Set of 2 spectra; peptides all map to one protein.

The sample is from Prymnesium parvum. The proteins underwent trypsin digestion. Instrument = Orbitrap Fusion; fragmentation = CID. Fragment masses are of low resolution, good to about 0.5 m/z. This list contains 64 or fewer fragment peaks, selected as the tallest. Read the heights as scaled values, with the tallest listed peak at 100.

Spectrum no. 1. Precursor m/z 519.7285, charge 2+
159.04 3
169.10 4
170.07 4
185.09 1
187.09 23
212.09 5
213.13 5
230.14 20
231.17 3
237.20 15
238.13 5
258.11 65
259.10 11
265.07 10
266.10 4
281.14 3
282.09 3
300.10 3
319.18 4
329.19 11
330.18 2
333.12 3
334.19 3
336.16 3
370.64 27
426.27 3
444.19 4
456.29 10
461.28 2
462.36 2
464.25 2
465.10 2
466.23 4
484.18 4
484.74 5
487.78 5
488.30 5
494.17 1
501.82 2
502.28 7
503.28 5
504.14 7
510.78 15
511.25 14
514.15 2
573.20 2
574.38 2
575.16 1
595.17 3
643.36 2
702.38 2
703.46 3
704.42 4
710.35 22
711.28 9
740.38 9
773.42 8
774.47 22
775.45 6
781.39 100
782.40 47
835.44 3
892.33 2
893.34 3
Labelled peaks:
319.18: y_3
466.23: y_4
595.17: y_5
710.35: y_6
781.39: y_7
258.11: b_2
329.19: b_3
444.19: b_4
426.27: b_4-18
702.38: b_6-18
230.14: a_2
510.78: precursor-18^2+
159.04: imm W
711.28: y_6 isotope
782.40: y_7 isotope
Putative peptide: AWADEM[+15.9949]TAK (99%)

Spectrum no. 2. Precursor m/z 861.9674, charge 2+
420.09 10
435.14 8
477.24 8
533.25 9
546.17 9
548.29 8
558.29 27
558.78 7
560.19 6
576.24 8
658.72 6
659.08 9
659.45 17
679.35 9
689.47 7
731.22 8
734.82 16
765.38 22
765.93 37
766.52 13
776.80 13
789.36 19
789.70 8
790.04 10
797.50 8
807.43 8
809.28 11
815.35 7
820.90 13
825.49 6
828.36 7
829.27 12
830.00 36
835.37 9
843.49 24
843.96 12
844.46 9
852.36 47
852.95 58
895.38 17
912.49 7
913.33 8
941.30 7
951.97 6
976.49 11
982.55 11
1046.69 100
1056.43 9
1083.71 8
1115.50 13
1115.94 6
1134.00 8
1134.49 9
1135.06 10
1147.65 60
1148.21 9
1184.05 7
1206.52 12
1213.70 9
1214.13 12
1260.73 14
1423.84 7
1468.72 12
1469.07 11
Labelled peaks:
689.47: y_6
1046.69: y_9
1147.65: y_10
1260.73: y_11
1423.84: y_12
576.24: b_5
558.29: b_5-18
659.45: b_6-18
435.14: a_4
548.29: a_5
852.95: precursor-18^2+
Putative peptide: VAEYLTPM[+15.9949]LTEALKK (99%)

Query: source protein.
Gfo/Idh/MocA-like oxidoreductase N-terminal domain-containing protein (AB1Y20_012097, A0AB34IR29).

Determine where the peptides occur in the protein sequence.
AWADEMTAK (122-130), VAEYLTPMLTEALKK (411-425).

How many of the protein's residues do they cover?
24 of the 425 residues, or 6%.